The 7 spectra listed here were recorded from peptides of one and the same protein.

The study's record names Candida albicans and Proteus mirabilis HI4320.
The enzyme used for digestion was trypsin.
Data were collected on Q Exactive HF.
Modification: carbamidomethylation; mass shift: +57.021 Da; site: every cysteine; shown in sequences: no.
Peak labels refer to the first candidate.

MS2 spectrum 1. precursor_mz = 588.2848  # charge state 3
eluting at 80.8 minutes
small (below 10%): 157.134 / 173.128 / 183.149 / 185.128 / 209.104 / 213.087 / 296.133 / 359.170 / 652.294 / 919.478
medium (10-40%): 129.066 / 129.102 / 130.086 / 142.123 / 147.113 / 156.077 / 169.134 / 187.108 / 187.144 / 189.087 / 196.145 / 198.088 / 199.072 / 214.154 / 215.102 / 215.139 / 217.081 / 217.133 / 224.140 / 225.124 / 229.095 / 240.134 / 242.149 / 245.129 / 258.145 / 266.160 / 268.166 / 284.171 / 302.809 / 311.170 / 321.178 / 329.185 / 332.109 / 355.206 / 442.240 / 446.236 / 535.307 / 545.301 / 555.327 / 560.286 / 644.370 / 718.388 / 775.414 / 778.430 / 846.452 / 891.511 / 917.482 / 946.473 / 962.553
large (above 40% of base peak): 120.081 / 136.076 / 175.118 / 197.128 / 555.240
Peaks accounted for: y1 (147.113); y2 (284.171); y3 (355.206); y4 (442.240); y5 (555.327); y6 (718.388); y8 (946.473); b2 (242.149); b3 (329.185); y1-H2O (129.102); y1-NH3 (130.086); y2-H2O (266.160); b2-H2O (224.140); b2-NH3 (225.124); b3-H2O (311.170); b5-H2O (555.240); b6-H2O (652.294); a2 (214.154); internal SAH (296.133); internal SED (332.109); internal PFN (359.170); imm. F (120.081); imm. Y (136.076)
Peptide call: QLSEDPFNNYLSAHK (0.99)
Apparently also in the isolation window: ITALGSVTISSK, 2+, precursor 588.85. Ions: b2 (215.139); y3 (321.178); y5 (535.307); y8 (778.430); y9 (891.511); y10 (962.553)

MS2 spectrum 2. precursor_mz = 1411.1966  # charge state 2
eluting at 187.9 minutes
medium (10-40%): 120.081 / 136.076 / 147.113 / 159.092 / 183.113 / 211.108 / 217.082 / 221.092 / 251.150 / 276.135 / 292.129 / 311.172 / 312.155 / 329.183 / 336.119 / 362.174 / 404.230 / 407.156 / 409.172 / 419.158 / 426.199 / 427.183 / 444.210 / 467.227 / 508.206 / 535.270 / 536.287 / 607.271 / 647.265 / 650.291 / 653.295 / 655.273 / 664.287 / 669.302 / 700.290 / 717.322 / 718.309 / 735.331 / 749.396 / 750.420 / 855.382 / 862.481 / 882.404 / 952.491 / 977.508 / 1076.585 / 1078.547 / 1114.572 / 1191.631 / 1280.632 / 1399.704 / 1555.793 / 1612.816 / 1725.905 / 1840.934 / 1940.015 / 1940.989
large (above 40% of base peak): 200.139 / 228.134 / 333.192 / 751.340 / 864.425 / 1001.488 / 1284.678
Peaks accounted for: y1 (147.113); y2 (333.192); y3 (404.230); y4 (535.270); y5 (650.291); y6 (751.340); y7 (864.425); y8 (1001.488); y9 (1114.572); y11 (1284.678); y12 (1399.704); y14 (1555.793); y15 (1612.816); y16 (1725.905); y17 (1840.934); b2 (228.134); b3 (329.183); b4 (444.210); b5 (607.271); b7 (735.331); b8 (882.404); b2-NH3 (211.108); b3-H2O (311.172); b3-NH3 (312.155); b4-H2O (426.199); b4-NH3 (427.183); b6-NH3 (647.265); b7-H2O (717.322); b7-NH3 (718.309); a2 (200.139); internal TD (217.082); internal YG (221.092); internal LH (251.150); internal GAF (276.135); internal YGA (292.129); internal DYG (336.119); internal FVD (362.174); internal DYGA (407.156); internal TDMA (419.158); internal HITD (467.227); imm. F (120.081); imm. Y (136.076); imm. W (159.092)
Peptide call: NLTDYGAFVDLGGVDGLLHITDMAWK (0.99)

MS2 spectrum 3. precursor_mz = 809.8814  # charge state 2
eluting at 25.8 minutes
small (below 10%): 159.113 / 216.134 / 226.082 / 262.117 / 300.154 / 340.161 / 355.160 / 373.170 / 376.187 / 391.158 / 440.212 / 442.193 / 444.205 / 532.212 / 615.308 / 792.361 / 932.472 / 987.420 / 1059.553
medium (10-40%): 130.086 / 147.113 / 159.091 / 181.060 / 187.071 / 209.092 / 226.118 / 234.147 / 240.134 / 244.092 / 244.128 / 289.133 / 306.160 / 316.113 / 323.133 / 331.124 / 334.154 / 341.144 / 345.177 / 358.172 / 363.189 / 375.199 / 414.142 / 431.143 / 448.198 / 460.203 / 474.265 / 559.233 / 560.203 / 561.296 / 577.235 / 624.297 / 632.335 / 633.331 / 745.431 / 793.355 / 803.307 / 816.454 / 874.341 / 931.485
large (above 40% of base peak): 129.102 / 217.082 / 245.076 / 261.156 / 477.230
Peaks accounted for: y1 (147.113); y2 (261.156); y3 (375.199); y4 (474.265); y5 (561.296); y6 (632.335); y7 (745.431); y8 (816.454); y9 (931.485); b2 (245.076); b3 (316.113); b4 (431.143); b7 (803.307); b8 (874.341); b9 (987.420); y1-H2O (129.102); y1-NH3 (130.086); y2-NH3 (244.128); y3-NH3 (358.172); y6-NH3 (615.308); a2 (217.082); internal AD (187.071); internal DAI (300.154); internal DEK-H2O (355.160); internal DEK (373.170); internal ADEK (444.205)
Peptide call: DEADEKDAIASVNNK (0.99)

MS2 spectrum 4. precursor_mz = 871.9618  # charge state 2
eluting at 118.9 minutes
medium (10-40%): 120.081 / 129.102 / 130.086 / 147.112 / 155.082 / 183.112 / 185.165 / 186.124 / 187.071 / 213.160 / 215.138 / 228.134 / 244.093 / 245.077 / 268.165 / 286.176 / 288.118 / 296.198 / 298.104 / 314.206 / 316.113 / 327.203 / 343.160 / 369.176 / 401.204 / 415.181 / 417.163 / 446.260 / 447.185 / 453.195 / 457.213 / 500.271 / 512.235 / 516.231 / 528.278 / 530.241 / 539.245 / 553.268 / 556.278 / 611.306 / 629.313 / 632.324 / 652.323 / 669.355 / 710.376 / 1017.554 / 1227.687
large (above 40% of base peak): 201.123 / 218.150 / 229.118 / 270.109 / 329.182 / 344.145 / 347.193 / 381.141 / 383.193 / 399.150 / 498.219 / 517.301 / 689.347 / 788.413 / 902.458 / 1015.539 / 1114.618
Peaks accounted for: y1 (147.112); y2 (218.150); y3 (347.193); y4 (446.260); y5 (517.301); y6 (632.324); y7 (689.347); y8 (788.413); y9 (902.458); y10 (1015.539); y11 (1114.618); y12 (1227.687); b2 (229.118); b3 (344.145); b4 (415.181); b5 (516.231); b6 (629.313); y1-H2O (129.102); y1-NH3 (130.086); y3-H2O (329.182); y5-NH3 (500.271); b5-H2O (498.219); b6-H2O (611.306); b7-H2O (710.376); a2 (201.123); internal LV-CO (185.165); internal DA (187.071); internal LV (213.160); internal TL (215.138); internal LN (228.134); internal GDA (244.093); internal ED (245.077); internal ATL-H2O (268.165); internal DAT-H2O (270.109); internal ATL (286.176); internal DAT (288.118); internal TLV-H2O (296.198); internal EDA-H2O (298.104); internal TLV (314.206); internal EDA (316.113); internal VLN (327.203); internal VGDA (343.160); internal DATL (401.204); internal EDAT (417.163)
Peptide call: VEDATLVLNVGDAVEAK (0.99)

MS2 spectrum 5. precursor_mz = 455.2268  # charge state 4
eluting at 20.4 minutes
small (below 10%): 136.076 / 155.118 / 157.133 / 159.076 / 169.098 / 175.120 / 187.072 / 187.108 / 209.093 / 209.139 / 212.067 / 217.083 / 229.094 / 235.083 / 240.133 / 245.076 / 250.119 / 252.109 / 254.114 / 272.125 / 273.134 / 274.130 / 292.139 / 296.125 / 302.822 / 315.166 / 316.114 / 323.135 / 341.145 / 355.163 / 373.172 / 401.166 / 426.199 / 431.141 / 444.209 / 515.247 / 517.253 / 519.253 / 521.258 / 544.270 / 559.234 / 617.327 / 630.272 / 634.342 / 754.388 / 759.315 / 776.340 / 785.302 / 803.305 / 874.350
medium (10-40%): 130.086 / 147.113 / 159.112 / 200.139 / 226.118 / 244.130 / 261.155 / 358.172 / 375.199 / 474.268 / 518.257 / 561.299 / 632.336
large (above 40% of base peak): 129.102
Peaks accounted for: y1 (147.113); y2 (261.155); y3 (375.199); y4 (474.268); y5 (561.299); y6 (632.336); b2 (200.139); b3 (315.166); b4 (444.209); b5 (515.247); b6 (630.272); b7 (759.315); y1-H2O (129.102); y1-NH3 (130.086); y2-NH3 (244.130); y3-NH3 (358.172); y5-NH3 (544.270); b4-H2O (426.199); internal DEA (316.114); internal KDE-H2O (355.163); internal KDE (373.172); internal DEAD (431.141)
Peptide call: AKDEADEKDAIASVNNK (0.99)

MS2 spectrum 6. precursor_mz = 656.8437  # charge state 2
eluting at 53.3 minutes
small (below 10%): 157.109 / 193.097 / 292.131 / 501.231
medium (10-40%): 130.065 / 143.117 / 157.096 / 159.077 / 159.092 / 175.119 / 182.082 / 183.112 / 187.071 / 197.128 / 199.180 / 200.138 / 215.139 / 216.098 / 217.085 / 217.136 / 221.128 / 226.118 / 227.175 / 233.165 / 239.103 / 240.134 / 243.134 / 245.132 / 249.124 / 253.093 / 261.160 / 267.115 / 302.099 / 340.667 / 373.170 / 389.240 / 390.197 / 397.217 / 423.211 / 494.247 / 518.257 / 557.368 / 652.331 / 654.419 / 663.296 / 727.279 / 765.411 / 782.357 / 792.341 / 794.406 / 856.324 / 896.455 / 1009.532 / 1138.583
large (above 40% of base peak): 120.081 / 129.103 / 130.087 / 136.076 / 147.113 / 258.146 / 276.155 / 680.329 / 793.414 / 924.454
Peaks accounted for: y1 (147.113); y2 (276.155); y3 (389.240); b3 (423.211); b4 (494.247); b5 (680.329); b5++ (340.667); b6 (793.414); b7 (924.454); y1-H2O (129.103); y1-NH3 (130.087); y2-H2O (258.146); y9-H2O (1138.583); b5-NH3 (663.296); a5 (652.331); a7 (896.455); imm. W (159.092)
Peptide call: RHEAWLMLEK (0.99)

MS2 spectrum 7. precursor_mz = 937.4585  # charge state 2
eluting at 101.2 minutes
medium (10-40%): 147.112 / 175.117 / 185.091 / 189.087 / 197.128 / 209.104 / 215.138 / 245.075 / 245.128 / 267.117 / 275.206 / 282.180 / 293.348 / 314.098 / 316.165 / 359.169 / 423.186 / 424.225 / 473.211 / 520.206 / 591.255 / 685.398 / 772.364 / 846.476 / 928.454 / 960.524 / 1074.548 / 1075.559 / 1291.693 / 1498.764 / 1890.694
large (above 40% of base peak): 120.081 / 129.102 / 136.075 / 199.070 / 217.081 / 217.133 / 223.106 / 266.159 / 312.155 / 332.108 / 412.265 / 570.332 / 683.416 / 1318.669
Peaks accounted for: y1 (147.112); y2 (275.206); y3 (412.265); y5 (570.332); y6 (683.416); y7 (846.476); y8 (960.524); y9 (1074.548); y11 (1318.669); b3 (312.155); y1-H2O (129.102); b4-H2O (423.186); a2 (197.128); precursor-H2O++ (928.454); internal SED-H2O (314.098); internal SED (332.108); internal PFN (359.169); internal SAHK (424.225); internal PFNN (473.211); imm. F (120.081); imm. Y (136.075); y9 iso1 (1075.559)
Peptide call: [Gln->pyro-Glu]-QLSEDPFNNYLSAHKK (0.99)

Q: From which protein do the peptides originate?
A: 30S ribosomal protein S1 (rpsA, B4ET27, Proteus mirabilis).

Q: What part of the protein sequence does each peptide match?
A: RHEAWLMLEK (91-100), NLTDYGAFVDLGGVDGLLHITDMAWK (201-226), QLSEDPFNNYLSAHK (435-449), QLSEDPFNNYLSAHKK (435-450), VEDATLVLNVGDAVEAK (488-504), AKDEADEKDAIASVNNK (521-537), DEADEKDAIASVNNK (523-537).

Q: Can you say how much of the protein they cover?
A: 86 of its 557 residues (15%).